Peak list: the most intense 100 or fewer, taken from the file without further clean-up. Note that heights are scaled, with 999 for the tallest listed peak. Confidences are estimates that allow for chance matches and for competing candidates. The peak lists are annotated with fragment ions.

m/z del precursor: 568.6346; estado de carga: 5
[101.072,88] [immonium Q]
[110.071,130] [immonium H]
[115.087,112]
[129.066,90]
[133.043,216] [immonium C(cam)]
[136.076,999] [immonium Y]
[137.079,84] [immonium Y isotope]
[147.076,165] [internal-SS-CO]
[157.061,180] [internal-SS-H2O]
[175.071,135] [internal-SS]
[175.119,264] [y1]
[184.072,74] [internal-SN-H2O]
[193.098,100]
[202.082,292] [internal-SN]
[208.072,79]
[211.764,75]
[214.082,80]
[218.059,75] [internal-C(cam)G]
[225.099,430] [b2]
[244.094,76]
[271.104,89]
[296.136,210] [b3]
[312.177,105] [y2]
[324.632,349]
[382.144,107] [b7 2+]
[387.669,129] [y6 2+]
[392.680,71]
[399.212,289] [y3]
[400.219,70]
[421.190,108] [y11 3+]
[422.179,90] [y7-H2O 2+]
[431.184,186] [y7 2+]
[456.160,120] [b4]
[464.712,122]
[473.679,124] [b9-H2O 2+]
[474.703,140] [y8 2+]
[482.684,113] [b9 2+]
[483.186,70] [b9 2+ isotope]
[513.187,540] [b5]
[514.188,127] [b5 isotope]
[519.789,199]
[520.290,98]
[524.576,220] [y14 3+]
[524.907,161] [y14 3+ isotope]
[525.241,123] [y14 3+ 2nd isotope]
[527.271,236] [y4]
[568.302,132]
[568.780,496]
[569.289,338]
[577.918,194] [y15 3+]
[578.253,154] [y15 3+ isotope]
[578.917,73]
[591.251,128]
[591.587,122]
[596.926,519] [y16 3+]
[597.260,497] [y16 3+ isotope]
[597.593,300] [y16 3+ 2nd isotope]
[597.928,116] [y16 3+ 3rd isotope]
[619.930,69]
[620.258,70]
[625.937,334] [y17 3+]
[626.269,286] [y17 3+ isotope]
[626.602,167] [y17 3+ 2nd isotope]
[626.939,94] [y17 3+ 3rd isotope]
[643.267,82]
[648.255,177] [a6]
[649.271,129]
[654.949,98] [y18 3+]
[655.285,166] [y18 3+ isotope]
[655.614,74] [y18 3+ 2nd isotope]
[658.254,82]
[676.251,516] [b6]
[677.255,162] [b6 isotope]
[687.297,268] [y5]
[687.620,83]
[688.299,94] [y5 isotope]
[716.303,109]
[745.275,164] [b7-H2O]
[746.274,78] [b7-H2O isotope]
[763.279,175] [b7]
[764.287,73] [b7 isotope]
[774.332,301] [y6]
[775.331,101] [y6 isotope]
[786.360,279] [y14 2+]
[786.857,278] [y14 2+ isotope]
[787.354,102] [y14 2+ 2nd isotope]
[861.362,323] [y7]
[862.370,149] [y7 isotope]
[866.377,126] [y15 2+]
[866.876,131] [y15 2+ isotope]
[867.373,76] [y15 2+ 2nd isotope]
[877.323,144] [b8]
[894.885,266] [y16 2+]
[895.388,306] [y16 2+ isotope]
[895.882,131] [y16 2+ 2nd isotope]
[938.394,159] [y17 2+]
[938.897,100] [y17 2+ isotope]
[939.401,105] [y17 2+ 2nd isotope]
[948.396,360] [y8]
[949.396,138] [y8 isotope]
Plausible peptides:
1. SHAC(cam)GYSNSSGC(cam)GRPQNASSSC(cam)QSHR - confident, 99%
Formula: C107H167N43O43S3
Theoretical neutral mass: 2838.1365 Da
Protein's organism: Homo sapiens
Neutral mass: 2838.137 Da
Order not fixed by the main ion series: S1-H2, G13-P15, Q16-A18

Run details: The sample was prepared from Homo sapiens. Conditions of this sample: treatment: control IgG immunoprecipitation; extract: immunoprecipitate. enzyme=trypsin. How were the spectra acquired? On LTQ Orbitrap Elite, using HCD.